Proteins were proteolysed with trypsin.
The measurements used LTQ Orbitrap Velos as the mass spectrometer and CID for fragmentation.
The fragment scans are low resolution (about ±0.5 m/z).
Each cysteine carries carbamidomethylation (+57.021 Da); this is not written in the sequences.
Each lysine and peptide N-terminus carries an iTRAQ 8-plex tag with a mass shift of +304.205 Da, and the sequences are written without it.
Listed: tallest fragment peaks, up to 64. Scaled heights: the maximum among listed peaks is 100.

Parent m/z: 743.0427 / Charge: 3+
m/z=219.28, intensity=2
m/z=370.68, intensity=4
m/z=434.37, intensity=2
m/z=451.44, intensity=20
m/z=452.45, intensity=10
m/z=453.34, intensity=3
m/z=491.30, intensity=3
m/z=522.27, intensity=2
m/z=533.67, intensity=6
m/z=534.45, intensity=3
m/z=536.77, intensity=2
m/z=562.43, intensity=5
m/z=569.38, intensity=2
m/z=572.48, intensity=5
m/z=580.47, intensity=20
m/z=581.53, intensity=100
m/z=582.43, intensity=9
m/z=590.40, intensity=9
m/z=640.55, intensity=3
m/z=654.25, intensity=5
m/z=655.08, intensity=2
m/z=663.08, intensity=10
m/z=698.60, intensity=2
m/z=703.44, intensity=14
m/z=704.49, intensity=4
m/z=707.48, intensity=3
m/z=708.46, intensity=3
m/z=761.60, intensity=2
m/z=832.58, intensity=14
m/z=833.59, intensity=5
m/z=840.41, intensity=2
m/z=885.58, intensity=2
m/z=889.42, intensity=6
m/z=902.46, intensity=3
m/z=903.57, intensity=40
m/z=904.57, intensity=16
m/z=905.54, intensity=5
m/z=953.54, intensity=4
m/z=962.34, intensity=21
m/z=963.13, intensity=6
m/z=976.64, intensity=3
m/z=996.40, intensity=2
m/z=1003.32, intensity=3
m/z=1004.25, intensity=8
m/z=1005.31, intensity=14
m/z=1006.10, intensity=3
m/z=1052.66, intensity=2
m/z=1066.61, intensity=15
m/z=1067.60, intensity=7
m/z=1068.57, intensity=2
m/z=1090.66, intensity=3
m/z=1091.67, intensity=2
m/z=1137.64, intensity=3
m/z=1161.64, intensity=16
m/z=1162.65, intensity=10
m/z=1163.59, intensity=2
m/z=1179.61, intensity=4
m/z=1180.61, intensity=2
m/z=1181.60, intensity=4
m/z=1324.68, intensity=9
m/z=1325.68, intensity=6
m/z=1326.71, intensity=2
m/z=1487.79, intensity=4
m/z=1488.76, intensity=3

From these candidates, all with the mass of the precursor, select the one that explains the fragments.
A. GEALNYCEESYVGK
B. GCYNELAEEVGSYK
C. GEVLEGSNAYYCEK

C fits best. Matched ions (b and y): 4 for A, 2 for B and 20 for C.

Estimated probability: 0.99
Matched peaks:
434.37,y1-17
451.44,y1
491.30,b2
569.38,y6^2+
580.47,y2
581.53,b9^2+
590.40,b3
663.08,b10^2+
698.60,y9^2+
703.44,b4
704.49,b4 13C
832.58,b5
833.59,b5 13C
885.58,y4-18
903.57,y4
904.57,y4 13C
976.64,b7
1066.61,y5
1067.60,y5 13C
1090.66,b8
1091.67,b8 13C
1137.64,y6
1161.64,b9
1162.65,b9 13C
1324.68,b10
1325.68,b10 13C
1487.79,b11
1488.76,b11 13C